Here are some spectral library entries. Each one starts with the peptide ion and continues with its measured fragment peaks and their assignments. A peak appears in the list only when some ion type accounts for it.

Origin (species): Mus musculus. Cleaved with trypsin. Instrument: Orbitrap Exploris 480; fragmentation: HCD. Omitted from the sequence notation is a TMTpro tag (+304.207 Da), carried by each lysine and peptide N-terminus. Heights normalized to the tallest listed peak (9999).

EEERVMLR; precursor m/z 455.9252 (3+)
peak 158.094 I=1723 (y1-NH3)
peak 175.120 I=9999 (y1)
peak 271.179 I=1269 (y2-NH3)
peak 288.206 I=1268 (y2)
peak 305.217 I=1053 (cleaved tag)
peak 337.713 I=1932 (y5^2)
peak 402.235 I=4995 (y6^2)
peak 419.247 I=3479 (y3)
peak 424.730 I=1011 (b4^2)
peak 434.260 I=2666 (b1)
peak 466.757 I=1708 (y7^2)
peak 516.264 I=573 (int(ERVM))
peak 518.316 I=4250 (y4)
peak 535.310 I=578 (a2)
peak 539.784 I=1023 (b6^2)
peak 563.305 I=2827 (b2)
peak 657.392 I=1747 (y5-NH3)
peak 692.351 I=505 (b3)
peak 786.435 I=1371 (y6-NH3)
peak 915.479 I=2602 (y7-NH3)
Est. probability: 0.99

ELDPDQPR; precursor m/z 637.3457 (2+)
peak 157.110 I=145 (y1-H2O)
peak 158.094 I=254 (y1-NH3)
peak 175.120 I=1294 (y1)
peak 213.089 I=315 (int(DP))
peak 255.148 I=1140 (y2-NH3)
peak 272.174 I=1175 (y2)
peak 305.216 I=347 (cleaved tag)
peak 341.148 I=689 (int(PDQ))
peak 382.223 I=594 (y3-H2O)
peak 383.207 I=534 (y3-NH3)
peak 400.234 I=4204 (y3)
peak 406.266 I=184 (a1)
peak 434.261 I=729 (b1)
peak 498.235 I=116 (y4-NH3)
peak 547.347 I=421 (b2)
peak 595.288 I=487 (y5-NH3)
peak 612.315 I=9999 (y5)
peak 662.374 I=3816 (b3)
peak 840.428 I=194 (y7)
peak 874.456 I=995 (b5)
peak 974.521 I=122 (a6)
peak 1002.516 I=295 (b6)
Est. probability: 0.99